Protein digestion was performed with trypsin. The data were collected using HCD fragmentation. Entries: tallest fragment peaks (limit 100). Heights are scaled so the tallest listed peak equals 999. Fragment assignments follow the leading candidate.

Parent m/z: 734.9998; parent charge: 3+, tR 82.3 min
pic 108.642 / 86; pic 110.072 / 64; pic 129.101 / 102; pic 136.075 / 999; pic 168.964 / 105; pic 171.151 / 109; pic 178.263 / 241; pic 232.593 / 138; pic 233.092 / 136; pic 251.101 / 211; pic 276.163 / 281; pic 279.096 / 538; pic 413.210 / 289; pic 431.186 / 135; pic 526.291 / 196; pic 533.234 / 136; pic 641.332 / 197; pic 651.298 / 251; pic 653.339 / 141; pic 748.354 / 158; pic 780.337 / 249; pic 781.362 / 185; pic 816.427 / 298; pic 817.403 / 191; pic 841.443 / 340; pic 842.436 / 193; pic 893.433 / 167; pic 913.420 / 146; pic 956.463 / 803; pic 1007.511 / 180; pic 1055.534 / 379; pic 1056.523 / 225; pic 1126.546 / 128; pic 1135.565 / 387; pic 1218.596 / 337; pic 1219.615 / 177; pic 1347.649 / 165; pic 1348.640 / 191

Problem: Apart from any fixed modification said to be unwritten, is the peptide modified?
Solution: Modifications to report: none.

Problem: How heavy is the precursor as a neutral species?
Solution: In daltons, 2201.978, from (m/z − 1.00728) × 3.

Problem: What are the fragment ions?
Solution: 413.210 is y3 +HEK; 526.291 is y4 +L; 641.332 is y5 +D; 841.443 is y7 +SI; 956.463 is y8 +D; 1055.534 is y9 +V; 1218.596 is y10 +Y; 1347.649 is y11 +E; 913.420 is y15^2+; 279.096 is b2 +YD; 129.101 is y1-H2O; 251.101 is a2; 110.072 is H immonium; 136.075 is Y immonium

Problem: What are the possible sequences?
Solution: YDVSNNYEYVDSIDLHEK
Assignment confidence: confident
Competing matches: none